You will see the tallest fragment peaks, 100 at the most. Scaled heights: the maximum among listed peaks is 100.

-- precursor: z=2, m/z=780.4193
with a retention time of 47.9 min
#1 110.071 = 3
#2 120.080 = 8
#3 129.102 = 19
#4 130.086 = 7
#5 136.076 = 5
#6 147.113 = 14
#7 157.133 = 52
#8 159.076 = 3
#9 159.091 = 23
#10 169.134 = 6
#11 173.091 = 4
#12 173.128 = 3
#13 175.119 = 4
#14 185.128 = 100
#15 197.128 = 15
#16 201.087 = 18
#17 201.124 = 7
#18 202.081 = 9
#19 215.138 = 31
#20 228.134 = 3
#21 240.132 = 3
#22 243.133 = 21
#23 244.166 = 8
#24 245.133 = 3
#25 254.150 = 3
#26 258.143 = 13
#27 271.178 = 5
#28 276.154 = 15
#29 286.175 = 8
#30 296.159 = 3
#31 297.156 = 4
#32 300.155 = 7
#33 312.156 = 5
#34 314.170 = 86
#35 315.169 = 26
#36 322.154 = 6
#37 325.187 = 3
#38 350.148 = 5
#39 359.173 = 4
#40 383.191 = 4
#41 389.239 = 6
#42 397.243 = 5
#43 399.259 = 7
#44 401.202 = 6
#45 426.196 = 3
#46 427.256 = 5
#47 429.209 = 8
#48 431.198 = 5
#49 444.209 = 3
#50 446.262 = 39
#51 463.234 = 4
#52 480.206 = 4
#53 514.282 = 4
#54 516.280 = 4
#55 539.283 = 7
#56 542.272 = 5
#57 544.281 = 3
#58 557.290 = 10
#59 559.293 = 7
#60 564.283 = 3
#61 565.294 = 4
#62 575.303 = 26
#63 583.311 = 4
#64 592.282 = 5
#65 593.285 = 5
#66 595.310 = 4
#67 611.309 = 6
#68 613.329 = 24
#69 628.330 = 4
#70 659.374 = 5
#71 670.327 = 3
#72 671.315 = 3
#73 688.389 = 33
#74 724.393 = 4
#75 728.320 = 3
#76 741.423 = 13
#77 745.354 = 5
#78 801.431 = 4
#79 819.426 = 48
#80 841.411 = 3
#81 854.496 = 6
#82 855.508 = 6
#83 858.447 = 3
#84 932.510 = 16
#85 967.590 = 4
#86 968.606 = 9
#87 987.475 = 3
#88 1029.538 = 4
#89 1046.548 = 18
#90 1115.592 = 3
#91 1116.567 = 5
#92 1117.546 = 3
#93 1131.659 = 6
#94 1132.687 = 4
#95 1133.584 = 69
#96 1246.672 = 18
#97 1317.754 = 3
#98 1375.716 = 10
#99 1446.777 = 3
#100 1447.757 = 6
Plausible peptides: {"LAEISNLMLEGIEK": "99%"}
Modifications: none | Calculated monoisotopic mass: 1558.8276 Da | Precursor mass error: -2.3 ppm | Backbone bonds with an ion: 12 of 13 | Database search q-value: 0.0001 | Neutral mass: 1558.824 Da | Stretches of unproven order: L1-A2
Fragment matches:
129.102	y1-18
130.086	y1-17
147.113	y1
157.133	a2
173.091	int(AE-28)
173.128	int(IS-28)
185.128	b2
201.087	int(AE)
201.124	int(IS)
202.081	int(SN)
215.138	int(EI-28)
228.134	int(NL)
243.133	int(EI)
245.133	int(LM)
258.143	y2-18
276.154	y2
286.175	a3
296.159	b3-18
300.155	int(LEG)
314.170	b3
359.173	int(NLM)
389.239	y3
399.259	a4
401.202	int(AEIS)
427.256	b4
431.198	int(MLEG)
444.209	int(EISN)
446.262	y4
514.282	b5
557.290	y5-18
575.303	y5
611.309	b6-17
628.330	b6
688.389	y6
724.393	b7-17
741.423	b7
819.426	y7
932.510	y8
1029.538	y9-17
1046.548	y9
1116.567	y10-17
1133.584	y10
1246.672	y11
1375.716	y12

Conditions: Digestion protease: trypsin. Spectra were acquired by HCD fragmentation; the instrument was Orbitrap Exploris 480.